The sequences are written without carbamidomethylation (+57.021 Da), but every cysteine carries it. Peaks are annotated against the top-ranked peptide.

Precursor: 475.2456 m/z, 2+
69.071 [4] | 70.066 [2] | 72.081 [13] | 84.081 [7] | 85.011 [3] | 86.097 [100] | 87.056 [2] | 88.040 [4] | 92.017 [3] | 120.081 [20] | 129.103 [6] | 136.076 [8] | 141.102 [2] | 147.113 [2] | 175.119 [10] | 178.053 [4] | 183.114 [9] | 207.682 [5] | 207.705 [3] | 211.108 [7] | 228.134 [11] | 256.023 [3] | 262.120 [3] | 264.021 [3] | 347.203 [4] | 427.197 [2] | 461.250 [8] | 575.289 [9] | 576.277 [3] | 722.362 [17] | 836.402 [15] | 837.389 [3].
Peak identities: y1 175.119 | y3 347.203 | y4 461.250 | y5 575.289 | y6 722.362 | y7 836.402 | b2 228.134 | b2-NH3 211.108 | internal NF 262.120 | imm(L/I) 86.097 | imm(N) 87.056 | imm(F) 120.081
Assignment: INFNNATR
How sure: 99%
Mods: none
Calculated monoisotopic mass: 948.4777 Da
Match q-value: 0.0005
From protein: Gamma-butyrobetaine dioxygenase (BBOX1, O75936)
Protein's organism: Homo sapiens

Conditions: Species: Homo sapiens. The sample: material: cell-derived xenograft tumor; extract: HA-agarose immunoprecipitate, tryptic digest. Proteins were proteolysed with trypsin. The spectra come from Q Exactive HF, and fragmentation was by HCD.